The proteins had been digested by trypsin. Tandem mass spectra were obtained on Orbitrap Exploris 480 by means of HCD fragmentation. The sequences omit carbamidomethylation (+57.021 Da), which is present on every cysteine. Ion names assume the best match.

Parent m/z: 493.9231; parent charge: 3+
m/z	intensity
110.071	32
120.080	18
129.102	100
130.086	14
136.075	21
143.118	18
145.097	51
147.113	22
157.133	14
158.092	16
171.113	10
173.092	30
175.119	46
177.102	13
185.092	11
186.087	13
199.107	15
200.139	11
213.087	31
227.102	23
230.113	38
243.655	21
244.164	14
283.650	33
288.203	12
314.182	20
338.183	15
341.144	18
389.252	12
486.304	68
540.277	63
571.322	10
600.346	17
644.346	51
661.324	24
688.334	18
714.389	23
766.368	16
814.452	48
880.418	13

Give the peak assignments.
175.119: y1+; 288.203: y2+; 389.252: y3+; 486.304: y4+; 243.655: y4++; 600.346: y5+; 714.389: y6+; 200.139: b2+; 314.182: b4+; 540.277: b6+; 766.368: b8+; 880.418: b9+; 158.092: y1-NH3+; 120.080: b3-H2O++; 186.087: int AGG; 341.144: int PEN

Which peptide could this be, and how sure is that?
- KAGGPEPENNPTLR, probability 0.99

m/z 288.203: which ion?
m/z 288.203 = y2+; the last 2 residues (LR), charge 1+.

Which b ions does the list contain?
b2, b4, b6, b8 and b9.